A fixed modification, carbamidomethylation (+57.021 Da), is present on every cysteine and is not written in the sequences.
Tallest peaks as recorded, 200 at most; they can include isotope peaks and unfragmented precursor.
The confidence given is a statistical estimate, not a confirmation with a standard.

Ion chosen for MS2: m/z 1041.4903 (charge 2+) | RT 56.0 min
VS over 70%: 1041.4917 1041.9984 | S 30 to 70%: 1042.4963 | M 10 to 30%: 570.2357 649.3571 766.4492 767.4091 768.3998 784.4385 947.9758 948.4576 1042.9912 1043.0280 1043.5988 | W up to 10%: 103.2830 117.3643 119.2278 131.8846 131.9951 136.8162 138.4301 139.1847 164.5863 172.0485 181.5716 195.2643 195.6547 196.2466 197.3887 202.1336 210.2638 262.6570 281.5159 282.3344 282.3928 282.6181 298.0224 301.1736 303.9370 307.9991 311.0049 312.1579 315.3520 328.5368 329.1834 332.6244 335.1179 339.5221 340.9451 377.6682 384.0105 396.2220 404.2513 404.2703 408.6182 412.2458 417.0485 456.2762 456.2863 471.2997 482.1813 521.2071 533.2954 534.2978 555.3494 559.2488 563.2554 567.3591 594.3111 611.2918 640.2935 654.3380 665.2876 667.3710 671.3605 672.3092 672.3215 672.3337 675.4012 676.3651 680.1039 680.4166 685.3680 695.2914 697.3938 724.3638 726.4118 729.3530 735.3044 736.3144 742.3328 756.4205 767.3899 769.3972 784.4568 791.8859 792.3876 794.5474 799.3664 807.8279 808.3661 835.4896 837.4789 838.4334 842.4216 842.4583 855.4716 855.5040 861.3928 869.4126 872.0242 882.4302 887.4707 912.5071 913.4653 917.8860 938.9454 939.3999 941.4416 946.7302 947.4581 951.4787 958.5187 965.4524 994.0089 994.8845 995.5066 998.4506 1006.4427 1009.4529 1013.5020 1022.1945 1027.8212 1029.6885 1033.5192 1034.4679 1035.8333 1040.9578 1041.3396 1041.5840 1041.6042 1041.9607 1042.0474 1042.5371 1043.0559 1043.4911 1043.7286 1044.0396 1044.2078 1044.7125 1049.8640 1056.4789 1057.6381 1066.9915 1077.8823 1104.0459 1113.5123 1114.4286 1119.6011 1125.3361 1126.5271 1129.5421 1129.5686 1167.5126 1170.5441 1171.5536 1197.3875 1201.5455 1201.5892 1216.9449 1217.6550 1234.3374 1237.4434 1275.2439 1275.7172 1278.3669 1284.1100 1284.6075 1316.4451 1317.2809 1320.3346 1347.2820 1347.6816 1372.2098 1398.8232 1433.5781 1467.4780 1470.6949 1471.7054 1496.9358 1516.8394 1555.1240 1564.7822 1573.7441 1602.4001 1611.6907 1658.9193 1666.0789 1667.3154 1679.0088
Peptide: GMPDVLGELNSSDPHGIESK
Match confidence: fairly confident
Mods: none
Chemical formula: C87H140N24O33S
Calculated mass: 2080.9735 Da
Precursor mass error: -3.6 ppm
Matched intensity: 18%
Backbone bonds with an ion: 9 of 19
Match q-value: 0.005
Protein: Transcription factor RelB (RELB, Q01201)
Precursor neutral mass: 2080.966 Da
Residues whose order the peaks leave open: G1-M2, P3-V5, L6-E8, P14-H15, G16-K20
Annotation:
ion	m/z
y_5	533.2954
y_7	767.4091
y_8	882.4302
y_10	1056.4789
y_11	1170.5441
y_15^2	791.8859
y_18^2	947.4581
b_8	799.3664
b_11	1113.5123
y_15-H2O	1564.7822
y_18-NH3^2	938.9454
b_10-NH3	1009.4529
p^2	1041.4917
y_15^2 isotope	792.3876
y_11 isotope	1171.5536

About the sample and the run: Sample from Homo sapiens. Sample conditions: material: esophagogastric junction tissue. Protease: trypsin. Measurements were performed with autoflex as the instrument.